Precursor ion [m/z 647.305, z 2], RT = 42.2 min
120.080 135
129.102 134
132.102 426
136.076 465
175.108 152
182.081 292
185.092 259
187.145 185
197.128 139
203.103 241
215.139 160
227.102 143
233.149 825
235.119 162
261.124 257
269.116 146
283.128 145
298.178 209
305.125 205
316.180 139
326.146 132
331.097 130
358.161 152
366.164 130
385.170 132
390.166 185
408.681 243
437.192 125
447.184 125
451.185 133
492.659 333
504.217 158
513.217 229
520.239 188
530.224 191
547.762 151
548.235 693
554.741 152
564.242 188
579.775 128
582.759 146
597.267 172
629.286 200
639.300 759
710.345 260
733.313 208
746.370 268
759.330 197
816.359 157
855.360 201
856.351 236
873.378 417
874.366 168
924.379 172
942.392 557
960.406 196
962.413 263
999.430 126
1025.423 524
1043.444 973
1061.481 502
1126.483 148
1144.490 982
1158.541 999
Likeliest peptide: YPEGTPNGGSTTL
Estimated probability: 0.90
Next best: PYEGTPNGGSTTL 0.05
The peaks leave doubt about the order of one residue pair.
Mods: none
Formula: C55H84N14O22
Share of listed intensity explained: 50%
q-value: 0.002
Organism: Homo sapiens
Fragment matches for the leading candidate:
132.102 y1
136.076 immonium Y
175.108 int TT-CO
185.092 int TT-H2O
203.103 int TT
215.139 y2-H2O
227.102 int PE
233.149 y2
261.124 b2
326.146 int PNGG
385.170 int PEGT
390.166 b3
447.184 b4
520.239 a5
530.224 b5-H2O
548.235 b5
746.370 y8
759.330 b7
816.359 b8
855.360 b9-H2O
856.351 b9-NH3
873.378 b9
942.392 b10-H2O
960.406 b10
1043.444 b11-H2O
1144.490 b12-H2O

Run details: The sample analysed here came from Homo sapiens. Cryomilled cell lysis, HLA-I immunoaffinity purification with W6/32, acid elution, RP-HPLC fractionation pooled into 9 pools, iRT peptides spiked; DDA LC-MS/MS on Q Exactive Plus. Experimental condition: strain: C1R.B*35:01; material: B-lymphoblastoid cells; genotype: transfected with HLA-B*35:01; treatment: uninfected; extract: HLA class I peptides immunopurified with W6/32 antibody; fraction: pool 1. No protease was added before measurement.